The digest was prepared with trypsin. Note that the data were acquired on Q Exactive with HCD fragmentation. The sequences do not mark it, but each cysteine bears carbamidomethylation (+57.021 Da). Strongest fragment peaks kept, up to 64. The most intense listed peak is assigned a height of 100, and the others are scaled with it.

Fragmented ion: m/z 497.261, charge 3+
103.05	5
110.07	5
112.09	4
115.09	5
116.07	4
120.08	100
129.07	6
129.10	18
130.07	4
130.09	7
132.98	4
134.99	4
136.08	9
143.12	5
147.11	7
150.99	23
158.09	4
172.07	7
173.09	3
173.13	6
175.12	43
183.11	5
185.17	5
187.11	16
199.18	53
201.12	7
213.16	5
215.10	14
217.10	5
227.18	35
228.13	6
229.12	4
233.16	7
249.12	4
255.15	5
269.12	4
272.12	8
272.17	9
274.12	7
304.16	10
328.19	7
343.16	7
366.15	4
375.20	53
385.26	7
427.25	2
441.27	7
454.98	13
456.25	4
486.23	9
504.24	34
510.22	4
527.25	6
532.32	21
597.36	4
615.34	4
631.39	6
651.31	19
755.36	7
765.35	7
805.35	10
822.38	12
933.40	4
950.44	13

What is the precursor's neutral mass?
First m/z − 1.00728, then × 3: 1488.761 Da.

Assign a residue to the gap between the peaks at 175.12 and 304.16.
Gap of 129.04 observed, consistent with residue mass 129.04 for glutamate (E).

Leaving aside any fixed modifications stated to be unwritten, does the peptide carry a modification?
No, nothing to report.

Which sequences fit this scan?
LIVDVGAGNFEAER, 0.99

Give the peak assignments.
120.08 immonium F; 199.18 a2; 375.20 y3; 175.12 y1; 227.18 b2; 504.24 y4; 651.31 y5; 187.11 int VD-28; 215.10 int VD; 950.44 y9; 822.38 y7; 304.16 y2; 805.35 y7-17; 486.23 y4-18; 272.12 int DVG; 441.27 b4; 172.07 int GN; 765.35 y6; 328.19 int IVD; 343.16 int DVGA; 129.07 int GA; 228.13 int VGA; 213.16 int IV; 185.17 int IV-28; 597.36 b6; 112.09 immonium R-17; 933.40 y9-17; 158.09 y1-17; 427.25 int IVDV

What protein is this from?
DUF4097 domain-containing protein (RIL182_01086, C7G6H4), residues 216 to 229.

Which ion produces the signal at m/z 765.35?
m/z 765.35 is identified as y6, representing the last 6 residues (NFEAER), charge 1+.

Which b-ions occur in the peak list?
b2, b4 and b6.